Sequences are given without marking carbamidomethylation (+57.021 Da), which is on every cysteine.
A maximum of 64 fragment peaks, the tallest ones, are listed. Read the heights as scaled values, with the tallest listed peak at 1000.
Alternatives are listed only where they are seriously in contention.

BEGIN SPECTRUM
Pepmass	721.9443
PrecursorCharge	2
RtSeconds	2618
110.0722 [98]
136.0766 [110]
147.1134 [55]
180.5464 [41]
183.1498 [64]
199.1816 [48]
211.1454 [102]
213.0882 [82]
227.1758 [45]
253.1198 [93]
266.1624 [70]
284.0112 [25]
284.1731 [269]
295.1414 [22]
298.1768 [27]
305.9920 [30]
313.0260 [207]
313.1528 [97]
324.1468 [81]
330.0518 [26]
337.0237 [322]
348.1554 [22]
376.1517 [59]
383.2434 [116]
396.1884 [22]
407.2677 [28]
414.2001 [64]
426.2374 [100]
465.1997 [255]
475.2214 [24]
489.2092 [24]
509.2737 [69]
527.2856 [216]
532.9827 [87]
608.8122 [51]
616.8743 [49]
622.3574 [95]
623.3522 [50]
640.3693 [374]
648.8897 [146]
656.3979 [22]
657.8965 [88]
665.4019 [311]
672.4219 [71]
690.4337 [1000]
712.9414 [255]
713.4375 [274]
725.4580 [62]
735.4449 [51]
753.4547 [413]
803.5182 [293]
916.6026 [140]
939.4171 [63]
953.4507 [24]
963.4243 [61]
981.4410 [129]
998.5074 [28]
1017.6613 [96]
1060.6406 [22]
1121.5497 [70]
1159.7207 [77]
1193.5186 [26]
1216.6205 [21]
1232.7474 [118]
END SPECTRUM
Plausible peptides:
1. IPSQTLLPPIVHK | confident
PTMs: none; Error: +5.8 ppm; Share of listed intensity explained: 69%; Stretches of unproven order: P8-I10
Matched peaks:
110.0722	H immonium
147.1134	y(1)
183.1498	a(2)
199.1816	LL-CO internal
211.1454	b(2)
227.1758	LL internal
266.1624	y(2)-H2O
284.1731	y(2)
295.1414	PSQ-H2O internal
298.1768	b(3)
313.1528	PSQ internal
383.2434	y(3)
407.2677	PPIV internal
414.2001	PSQT internal
426.2374	b(4)
509.2737	b(5)-H2O
527.2856	b(5)
616.8743	y(11)++
622.3574	b(6)-H2O
640.3693	b(6)
648.8897	b(12)++
656.3979	y(12)-H2O++
665.4019	y(12)++
690.4337	y(6)
712.9414	precursor-H2O++
713.4375	precursor-NH3++
725.4580	a(7)
735.4449	b(7)-H2O
753.4547	b(7)
803.5182	y(7)
916.6026	y(8)
1060.6406	b(10)
1159.7207	b(11)
1232.7474	y(11)

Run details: The sample is from Homo sapiens. Enzyme used for proteolysis: trypsin. The peptide ions were fragmented by HCD.